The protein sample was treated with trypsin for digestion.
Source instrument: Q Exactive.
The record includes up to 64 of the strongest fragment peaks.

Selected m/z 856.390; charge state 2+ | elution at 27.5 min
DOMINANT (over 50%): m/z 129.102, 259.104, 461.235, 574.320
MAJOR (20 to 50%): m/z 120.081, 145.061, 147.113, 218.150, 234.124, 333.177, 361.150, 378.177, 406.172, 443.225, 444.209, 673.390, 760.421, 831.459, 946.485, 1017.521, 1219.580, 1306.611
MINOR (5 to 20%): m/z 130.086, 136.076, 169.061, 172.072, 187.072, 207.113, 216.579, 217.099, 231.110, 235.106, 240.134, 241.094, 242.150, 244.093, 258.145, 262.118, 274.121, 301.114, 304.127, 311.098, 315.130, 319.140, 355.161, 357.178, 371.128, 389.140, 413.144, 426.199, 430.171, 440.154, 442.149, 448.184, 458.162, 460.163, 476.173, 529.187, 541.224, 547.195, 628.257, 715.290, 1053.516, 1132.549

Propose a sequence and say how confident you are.
SGNFSSDADASVIQDAK, almost certain, 99%

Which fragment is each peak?
* 120.081 = immonium F
* 129.102 = y1-H2O
* 130.086 = y1-NH3
* 145.061 = b2
* 147.113 = y1
* 172.072 = internal GN
* 187.072 = internal DA
* 207.113 = internal FS-CO
* 217.099 = internal FS-H2O
* 218.150 = y2
* 231.110 = a3
* 234.124 = internal NF-CO
* 235.106 = internal FS
* 240.134 = internal ASV-H2O
* 241.094 = b3-H2O
* 242.150 = internal IQ
* 244.093 = internal QD
* 258.145 = internal ASV
* 259.104 = b3
* 262.118 = internal NF
* 315.130 = internal QDA
* 319.140 = internal GNF
* 333.177 = y3
* 357.178 = internal IQD
* 378.177 = a4
* 406.172 = b4
* 443.225 = y4-H2O
* 444.209 = y4-NH3
* 461.235 = y4
* 476.173 = b5-NH3
* 574.320 = y5
* 673.390 = y6
* 760.421 = y7
* 831.459 = y8
* 946.485 = y9
* 1017.521 = y10
* 1132.549 = y11
* 1219.580 = y12
* 1306.611 = y13

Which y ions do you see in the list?
y1, y2, y3, y4, y5, y6, y7, y8, y9, y10, y11, y12 and y13.

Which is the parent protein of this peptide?
Bet v1-like protein (AA0117_g4535, A0A177DF78, Alternaria alternata), residues 119 to 135.

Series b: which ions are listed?
b2, b3 and b4.